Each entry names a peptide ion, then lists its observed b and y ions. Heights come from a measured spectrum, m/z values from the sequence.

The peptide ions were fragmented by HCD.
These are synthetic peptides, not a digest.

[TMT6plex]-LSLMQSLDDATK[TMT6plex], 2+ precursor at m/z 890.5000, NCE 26
343.254 3 b1
376.276 2 y1
430.286 1 b2
477.323 1 y2
543.370 2 b3
548.361 8 y3
663.387 4 y4
674.411 2 b4
778.414 1 y5
802.469 2 b5
891.498 100 y6
978.531 2 y7
1117.612 2 b8
1232.639 3 b9
1437.746 1 y11

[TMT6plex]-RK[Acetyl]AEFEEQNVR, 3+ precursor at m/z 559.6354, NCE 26
175.119 74 y1
193.639 8 b1^2+
274.187 15 y2
278.692 20 b2^2+
314.211 15 b3^2+
323.169 3 y5^2+
378.732 100 b4^2+
386.271 4 b1
388.230 9 y3
452.266 32 b5^2+
461.225 10 y7^2+
516.289 36 y4
516.787 69 b6^2+
581.309 56 b7^2+
645.331 48 y5
646.318 7 y10^2+
702.359 55 b9^2+
751.894 31 b10^2+
774.374 16 y6
921.442 19 y7

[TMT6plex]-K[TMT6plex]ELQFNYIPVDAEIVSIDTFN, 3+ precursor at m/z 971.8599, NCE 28
133.061 3 y1
280.129 9 y2
381.177 3 y3
496.204 3 y4
609.288 2 y5
609.866 6 b6^2+
691.398 20 b7^2+
696.320 4 y6
747.940 100 b8^2+
795.388 2 y7
846.000 12 b10^2+
903.514 13 b11^2+
939.032 9 b12^2+
1003.554 66 b13^2+
1060.096 24 b14^2+
1109.630 16 b15^2+
1153.146 6 b16^2+
1267.201 3 b18^2+
1381.788 1 b7
1419.700 1 y13
1494.872 9 b8

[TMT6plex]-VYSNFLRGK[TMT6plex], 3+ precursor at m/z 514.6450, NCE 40
295.203 4 y3^2+
329.239 51 b1
351.745 6 y4^2+
376.276 22 y1
425.279 6 y5^2+
433.297 100 y2
482.301 4 y6^2+
492.302 39 b2
525.817 10 y7^2+
555.319 10 b7^2+
579.334 38 b3
583.830 3 b8^2+
589.398 3 y3
607.348 45 y8^2+
702.482 3 y4
840.445 43 b5
849.551 2 y5
953.529 11 b6
963.594 3 y6
1050.626 6 y7
1213.689 19 y8

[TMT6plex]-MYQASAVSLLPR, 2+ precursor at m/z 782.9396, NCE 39
175.119 39 y1
272.172 71 y2
361.211 100 b1
385.256 19 y3
498.340 13 y4
524.274 45 b2
585.372 16 y5
652.333 45 b3
684.440 10 y6
723.370 29 b4
755.477 16 y7
810.402 32 b5
842.509 29 y8
881.439 58 b6
913.547 35 y9
980.507 29 b7
1041.605 32 y10
1067.539 32 b8
1180.623 13 b9
1204.668 58 y11
1293.707 6 b10

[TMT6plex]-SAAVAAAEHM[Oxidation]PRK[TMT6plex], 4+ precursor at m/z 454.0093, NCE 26
305.180 6 y5^3+
348.194 2 y6^3+
371.873 16 y7^3+
376.276 5 y1
388.239 11 b2
388.736 6 y4^2+
395.552 27 y8^3+
419.231 32 y9^3+
452.254 4 y10^3+
457.266 32 y5^2+
459.276 100 b3
519.282 2 b9^2+
521.787 37 y6^2+
557.305 83 y7^2+
558.345 81 b4
592.824 90 y8^2+
628.343 61 y9^2+
629.382 43 b5
677.877 3 y10^2+
700.419 10 b6
771.456 2 b7

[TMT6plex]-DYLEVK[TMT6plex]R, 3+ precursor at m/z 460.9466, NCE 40
175.119 100 y1
266.692 5 y2^2+
316.226 39 y3^2+
345.197 81 b1
380.748 5 y4^2+
437.290 9 y5^2+
508.260 95 b2
518.821 61 y6^2+
532.377 2 y2
603.860 24 b6^2+
621.345 54 b3
631.445 3 y3
750.387 67 b4
760.488 5 y4
849.456 13 b5
873.572 4 y5
1036.635 2 y6

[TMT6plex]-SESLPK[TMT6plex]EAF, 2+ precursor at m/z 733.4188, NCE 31
166.086 1 y1
317.202 11 b1
446.245 23 b2
533.277 30 b3
550.839 19 b6^2+
615.361 66 b7^2+
646.361 59 b4
650.879 50 b8^2+
723.424 7 y4
743.414 2 b5
820.477 100 y5
933.561 11 y6
1020.593 24 y7
1149.635 13 y8

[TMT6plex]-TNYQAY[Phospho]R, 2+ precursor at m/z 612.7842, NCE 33
175.119 100 y1
331.218 34 b1
418.149 10 y2
445.261 32 b2
489.186 20 y3
608.324 38 b3
617.244 8 y4
736.383 60 b4
780.308 22 y5
807.420 55 b5
894.351 30 y6
1050.449 51 b6